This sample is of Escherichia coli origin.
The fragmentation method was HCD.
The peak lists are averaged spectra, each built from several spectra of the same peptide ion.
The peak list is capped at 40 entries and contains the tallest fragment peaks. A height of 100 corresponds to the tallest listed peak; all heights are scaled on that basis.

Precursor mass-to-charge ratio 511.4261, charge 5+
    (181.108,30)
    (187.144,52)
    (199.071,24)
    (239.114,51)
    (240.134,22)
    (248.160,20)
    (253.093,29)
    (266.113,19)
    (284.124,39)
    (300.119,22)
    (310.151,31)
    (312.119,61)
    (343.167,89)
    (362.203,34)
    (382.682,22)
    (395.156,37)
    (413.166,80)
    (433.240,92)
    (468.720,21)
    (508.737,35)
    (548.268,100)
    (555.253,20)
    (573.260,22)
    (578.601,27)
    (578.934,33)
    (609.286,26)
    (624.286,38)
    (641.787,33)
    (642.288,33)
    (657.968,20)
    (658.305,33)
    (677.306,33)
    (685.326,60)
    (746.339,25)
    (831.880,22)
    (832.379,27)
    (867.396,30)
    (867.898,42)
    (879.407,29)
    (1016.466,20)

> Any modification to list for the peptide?
Yes; phosphorylation on H7.

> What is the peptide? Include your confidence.
1. ATDTLTH(+79.97)ATAHAHEHGHHDAGGTK (confidence 99%)

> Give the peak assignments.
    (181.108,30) [none]
    (187.144,52) [none]
    (199.071,24) [none]
    (239.114,51) [none]
    (240.134,22) [none]
    (248.160,20) [y2]
    (253.093,29) [int(HD)]
    (266.113,19) [none]
    (284.124,39) [none]
    (300.119,22) [none]
    (310.151,31) [int(TAH)]
    (312.119,61) [none]
    (343.167,89) [y7²⁺]
    (362.203,34) [y4]
    (382.682,22) [none]
    (395.156,37) [none]
    (413.166,80) [none]
    (433.240,92) [y5]
    (468.720,21) [none]
    (508.737,35) [y10²⁺]
    (548.268,100) [y6]
    (555.253,20) [none]
    (573.260,22) [y11²⁺]
    (578.601,27) [y17³⁺]
    (578.934,33) [y17³⁺ M+1]
    (609.286,26) [none]
    (624.286,38) [none]
    (641.787,33) [y12²⁺]
    (642.288,33) [y12²⁺ M+1]
    (657.968,20) [none]
    (658.305,33) [none]
    (677.306,33) [y13²⁺]
    (685.326,60) [y7]
    (746.339,25) [none]
    (831.880,22) [y16²⁺]
    (832.379,27) [y16²⁺ M+1]
    (867.396,30) [y17²⁺]
    (867.898,42) [y17²⁺ M+1]
    (879.407,29) [y9]
    (1016.466,20) [y10]

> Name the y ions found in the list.
y2, y4, y5, y6, y7, y9, y10, y11, y12, y13, y16 and y17.

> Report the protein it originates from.
Cytochrome bo(3) ubiquinol oxidase subunit 3 (cyoC, P0ABJ3), residues 2 to 25.